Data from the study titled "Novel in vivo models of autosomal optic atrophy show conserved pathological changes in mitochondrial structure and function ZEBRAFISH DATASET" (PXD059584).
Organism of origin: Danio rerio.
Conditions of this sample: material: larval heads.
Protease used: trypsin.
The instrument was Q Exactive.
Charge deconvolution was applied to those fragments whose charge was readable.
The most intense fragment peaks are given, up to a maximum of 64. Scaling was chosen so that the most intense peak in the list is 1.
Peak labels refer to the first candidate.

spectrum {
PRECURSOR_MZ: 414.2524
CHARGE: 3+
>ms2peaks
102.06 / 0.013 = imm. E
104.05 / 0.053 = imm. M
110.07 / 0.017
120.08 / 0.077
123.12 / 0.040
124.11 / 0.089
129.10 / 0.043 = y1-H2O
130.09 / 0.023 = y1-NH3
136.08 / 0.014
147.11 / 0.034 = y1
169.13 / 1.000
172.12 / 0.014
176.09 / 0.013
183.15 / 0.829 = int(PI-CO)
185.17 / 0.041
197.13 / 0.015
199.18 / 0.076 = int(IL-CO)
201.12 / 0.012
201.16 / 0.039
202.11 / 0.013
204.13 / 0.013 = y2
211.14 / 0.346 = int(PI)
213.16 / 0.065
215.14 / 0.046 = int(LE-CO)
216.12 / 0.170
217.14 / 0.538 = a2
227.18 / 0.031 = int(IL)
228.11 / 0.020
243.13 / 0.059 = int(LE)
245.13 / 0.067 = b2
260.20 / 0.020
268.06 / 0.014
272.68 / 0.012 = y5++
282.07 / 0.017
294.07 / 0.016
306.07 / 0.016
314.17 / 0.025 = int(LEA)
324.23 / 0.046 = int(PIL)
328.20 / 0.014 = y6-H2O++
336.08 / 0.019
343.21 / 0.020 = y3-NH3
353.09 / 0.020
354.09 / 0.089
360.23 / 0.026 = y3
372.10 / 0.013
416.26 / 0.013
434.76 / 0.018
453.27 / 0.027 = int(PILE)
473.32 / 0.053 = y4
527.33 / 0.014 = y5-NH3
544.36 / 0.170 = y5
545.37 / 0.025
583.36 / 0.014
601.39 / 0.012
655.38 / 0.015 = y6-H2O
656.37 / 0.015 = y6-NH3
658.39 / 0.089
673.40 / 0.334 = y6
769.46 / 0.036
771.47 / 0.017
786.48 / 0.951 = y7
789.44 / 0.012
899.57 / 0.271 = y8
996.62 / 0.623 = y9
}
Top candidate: LMPILEAIRGK, probability 99%
Formula: C56H101N15O14S
Precursor error: -1.6 ppm
Share of listed intensity explained: 70%
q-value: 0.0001
Organism: Danio rerio
Order taken from the database: L1-M2